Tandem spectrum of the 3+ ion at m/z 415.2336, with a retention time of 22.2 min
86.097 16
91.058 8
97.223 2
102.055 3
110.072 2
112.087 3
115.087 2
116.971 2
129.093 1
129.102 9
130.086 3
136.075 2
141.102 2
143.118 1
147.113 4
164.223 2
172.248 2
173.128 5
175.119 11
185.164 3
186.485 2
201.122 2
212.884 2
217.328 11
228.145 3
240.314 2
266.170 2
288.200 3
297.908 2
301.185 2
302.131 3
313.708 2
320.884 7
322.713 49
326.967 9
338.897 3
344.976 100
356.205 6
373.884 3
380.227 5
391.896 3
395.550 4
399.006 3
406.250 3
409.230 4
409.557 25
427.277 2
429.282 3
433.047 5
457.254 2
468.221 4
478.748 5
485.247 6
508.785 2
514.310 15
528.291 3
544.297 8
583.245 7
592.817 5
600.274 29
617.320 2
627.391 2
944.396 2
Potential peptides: {"RAQEDISRLR": 0.99}
Modified residues: none; Precursor error: -0.2 ppm; Matched intensity: 49%; Precursor neutral mass: 1242.679 Da; Residues whose order the peaks leave open: S7-R8
Labelled peaks:
ion	m/z
y1	175.119
y2	288.200
y4²⁺	266.170
y5²⁺	322.713
y6²⁺	380.227
y9²⁺	544.297
b2	228.145
b3	356.205
b4	485.247
b5	600.274
b8²⁺	478.748
y3-NH3	427.277
y4-NH3	514.310
y5-NH3	627.391
y5-H2O²⁺	313.708
b4-NH3	468.221
b5-NH3	583.245
a4	457.254
parent-H2O³⁺	409.230
parent-NH3³⁺	409.557
int(IS-CO)	173.128
int(IS)	201.122
imm(L/I)	86.097
imm(E)	102.055
imm(R-NH3)	112.087

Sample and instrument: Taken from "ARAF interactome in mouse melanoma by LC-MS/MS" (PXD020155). The sample derives from Mus musculus. Sample details: strain: NRAS-mutated mouse melanoma cells; material: cultured melanoma cells; medium: HAM F-12 with 10% fetal bovine serum; extract: anti-ARAF immunoprecipitation, on-bead tryptic digest. Proteolytic enzyme: trypsin. Fragment spectra were generated by HCD and measured on Q Exactive HF-X.